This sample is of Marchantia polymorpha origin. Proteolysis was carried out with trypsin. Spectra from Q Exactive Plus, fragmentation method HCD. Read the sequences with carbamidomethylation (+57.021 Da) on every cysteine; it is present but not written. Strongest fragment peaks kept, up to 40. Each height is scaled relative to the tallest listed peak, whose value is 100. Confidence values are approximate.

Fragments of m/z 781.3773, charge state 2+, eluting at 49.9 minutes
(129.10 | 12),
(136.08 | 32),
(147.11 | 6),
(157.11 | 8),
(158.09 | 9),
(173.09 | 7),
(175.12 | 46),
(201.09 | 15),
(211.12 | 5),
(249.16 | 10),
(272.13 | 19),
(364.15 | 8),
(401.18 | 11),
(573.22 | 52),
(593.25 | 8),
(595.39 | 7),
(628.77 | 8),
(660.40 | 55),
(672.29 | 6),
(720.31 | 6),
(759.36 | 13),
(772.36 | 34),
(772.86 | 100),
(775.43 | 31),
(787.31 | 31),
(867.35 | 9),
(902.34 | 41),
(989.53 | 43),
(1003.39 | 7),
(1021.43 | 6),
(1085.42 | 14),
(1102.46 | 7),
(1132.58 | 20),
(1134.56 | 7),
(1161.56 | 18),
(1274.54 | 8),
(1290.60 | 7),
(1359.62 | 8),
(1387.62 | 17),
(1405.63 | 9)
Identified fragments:
- y1+, 175.12
- y6+, 660.40
- y7+, 775.43
- y9+, 989.53
- y11+, 1161.56
- y12+, 1290.60
- y13+, 1405.63
- b2+, 272.13
- b3+, 401.18
- b5+, 573.22
- b6+, 672.29
- b7+, 787.31
- b8+, 902.34
- b9+, 1003.39
- b10+, 1102.46
- b12+, 1274.54
- b13+, 1387.62
- y1-H2O+, 157.11
- y1-NH3+, 158.09
- b11-H2O++, 593.25
- b12-H2O++, 628.77
- parent-H2O++, 772.36
- parent-NH3++, 772.86
- int TA, 173.09
Peptide candidates:
1) RDEGDVDDTVTALR: 99%
Mods: none
Molecular formula: C62H104N20O27
Calculated monoisotopic mass: 1560.7380 Da
Error: +1.3 ppm
Bond coverage: 11 of 13
From protein: Nudix hydrolase domain-containing protein (AXG93_3102s1020, A0A176WB02)
Position in protein: 121-134
Neutral mass: 1560.740 Da
Order not fixed by the main ion series: G4-D5, T11-A12